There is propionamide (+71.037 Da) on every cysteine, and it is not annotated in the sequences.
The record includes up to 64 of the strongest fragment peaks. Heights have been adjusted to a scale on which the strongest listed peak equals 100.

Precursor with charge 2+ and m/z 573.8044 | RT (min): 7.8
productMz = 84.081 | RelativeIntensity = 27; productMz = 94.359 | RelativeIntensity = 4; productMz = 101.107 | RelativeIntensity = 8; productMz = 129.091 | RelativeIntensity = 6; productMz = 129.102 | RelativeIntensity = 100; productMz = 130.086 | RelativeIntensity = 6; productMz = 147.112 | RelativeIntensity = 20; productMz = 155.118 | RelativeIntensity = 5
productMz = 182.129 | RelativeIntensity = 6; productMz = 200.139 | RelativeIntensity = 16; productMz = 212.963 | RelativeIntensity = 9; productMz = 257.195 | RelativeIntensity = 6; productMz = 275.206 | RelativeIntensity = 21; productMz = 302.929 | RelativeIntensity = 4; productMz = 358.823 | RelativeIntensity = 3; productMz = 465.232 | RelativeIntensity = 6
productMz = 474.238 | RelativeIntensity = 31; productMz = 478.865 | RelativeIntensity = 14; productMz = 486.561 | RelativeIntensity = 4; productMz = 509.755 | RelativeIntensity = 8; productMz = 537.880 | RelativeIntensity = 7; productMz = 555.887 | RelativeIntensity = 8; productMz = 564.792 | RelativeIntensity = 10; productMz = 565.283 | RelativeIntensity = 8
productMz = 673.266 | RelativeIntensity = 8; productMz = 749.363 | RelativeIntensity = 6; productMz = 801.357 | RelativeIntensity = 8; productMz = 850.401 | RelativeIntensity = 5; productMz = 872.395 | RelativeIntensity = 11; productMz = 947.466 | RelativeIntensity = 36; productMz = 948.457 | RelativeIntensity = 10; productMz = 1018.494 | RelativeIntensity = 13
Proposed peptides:
- KAPTTEEDKK (confident)
Modified residues: none
Formula: C48H83N13O19
Monoisotopic mass: 1145.5928 Da
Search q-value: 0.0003
Precursor neutral mass: 1145.594 Da
Residues the ladder does not order: P3-T4, T5-D8
Assignments:
productMz = 84.081 | RelativeIntensity = 27 | ion = Imm-K-NH3; productMz = 94.359 | RelativeIntensity = 4 | ion = ?; productMz = 101.107 | RelativeIntensity = 8 | ion = a_1; productMz = 129.091 | RelativeIntensity = 6 | ion = ?; productMz = 129.102 | RelativeIntensity = 100 | ion = y_1-H2O; productMz = 130.086 | RelativeIntensity = 6 | ion = y_1-NH3; productMz = 147.112 | RelativeIntensity = 20 | ion = y_1; productMz = 155.118 | RelativeIntensity = 5 | ion = ?
productMz = 182.129 | RelativeIntensity = 6 | ion = b_2-H2O; productMz = 200.139 | RelativeIntensity = 16 | ion = b_2; productMz = 212.963 | RelativeIntensity = 9 | ion = ?; productMz = 257.195 | RelativeIntensity = 6 | ion = y_2-H2O; productMz = 275.206 | RelativeIntensity = 21 | ion = y_2; productMz = 302.929 | RelativeIntensity = 4 | ion = ?; productMz = 358.823 | RelativeIntensity = 3 | ion = ?; productMz = 465.232 | RelativeIntensity = 6 | ion = y_8-H2O^2+
productMz = 474.238 | RelativeIntensity = 31 | ion = y_8^2+; productMz = 478.865 | RelativeIntensity = 14 | ion = ?; productMz = 486.561 | RelativeIntensity = 4 | ion = ?; productMz = 509.755 | RelativeIntensity = 8 | ion = y_9^2+; productMz = 537.880 | RelativeIntensity = 7 | ion = ?; productMz = 555.887 | RelativeIntensity = 8 | ion = ?; productMz = 564.792 | RelativeIntensity = 10 | ion = parent-H2O^2+; productMz = 565.283 | RelativeIntensity = 8 | ion = parent-NH3^2+
productMz = 673.266 | RelativeIntensity = 8 | ion = PTTEED internal; productMz = 749.363 | RelativeIntensity = 6 | ion = y_6; productMz = 801.357 | RelativeIntensity = 8 | ion = ?; productMz = 850.401 | RelativeIntensity = 5 | ion = ?; productMz = 872.395 | RelativeIntensity = 11 | ion = b_8; productMz = 947.466 | RelativeIntensity = 36 | ion = y_8; productMz = 948.457 | RelativeIntensity = 10 | ion = ?; productMz = 1018.494 | RelativeIntensity = 13 | ion = y_9

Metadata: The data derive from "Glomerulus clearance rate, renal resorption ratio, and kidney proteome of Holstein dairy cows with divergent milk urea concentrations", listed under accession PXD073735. The origin of the sample is Bos taurus. The sample: strain: German Holstein; material: kidney cortex and medulla; medium: total mixed ration, 15% crude protein. Proteins were subjected to digestion with trypsin. MS/MS acquired on Q Exactive HF.